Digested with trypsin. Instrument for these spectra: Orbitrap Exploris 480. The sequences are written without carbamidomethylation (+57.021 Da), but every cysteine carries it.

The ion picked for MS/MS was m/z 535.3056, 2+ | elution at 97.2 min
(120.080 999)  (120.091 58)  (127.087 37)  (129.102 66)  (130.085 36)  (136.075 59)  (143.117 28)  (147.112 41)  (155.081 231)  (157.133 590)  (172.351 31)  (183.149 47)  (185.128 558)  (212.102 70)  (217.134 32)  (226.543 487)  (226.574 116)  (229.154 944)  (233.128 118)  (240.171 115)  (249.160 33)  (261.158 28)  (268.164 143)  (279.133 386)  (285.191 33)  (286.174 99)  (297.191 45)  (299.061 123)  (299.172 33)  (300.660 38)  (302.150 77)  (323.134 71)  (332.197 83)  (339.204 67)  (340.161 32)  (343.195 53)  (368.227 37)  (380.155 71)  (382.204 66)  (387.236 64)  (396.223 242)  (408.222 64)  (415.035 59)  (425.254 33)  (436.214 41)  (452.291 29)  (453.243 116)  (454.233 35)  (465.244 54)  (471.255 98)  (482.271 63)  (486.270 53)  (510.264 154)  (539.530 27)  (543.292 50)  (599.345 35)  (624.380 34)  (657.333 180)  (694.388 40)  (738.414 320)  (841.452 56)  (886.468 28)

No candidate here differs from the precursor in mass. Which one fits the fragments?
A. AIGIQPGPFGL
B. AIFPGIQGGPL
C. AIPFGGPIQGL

B - AIFPGIQGGPL. b and y ions with a match: 1 for A, 10 for B and 3 for C.

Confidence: almost certain, 99%
Peaks accounted for: {"120.08": "immonium F", "127.09": "int(PG-CO)", "155.08": "int(PG)", "157.13": "a2", "185.13": "b2", "212.10": "int(GGP)", "229.15": "y2", "261.16": "int(IF)", "268.16": "y3-H2O", "286.17": "y3", "299.17": "int(GIQ)", "302.15": "int(FPG)", "332.20": "b3", "340.16": "int(QGGP)", "343.20": "y4", "396.22": "int(PGIQ)", "453.24": "int(PGIQG)", "454.23": "y5-NH3", "471.26": "y5", "486.27": "b5", "510.26": "int(PGIQGG)", "599.35": "b6", "738.41": "y8", "841.45": "b9"}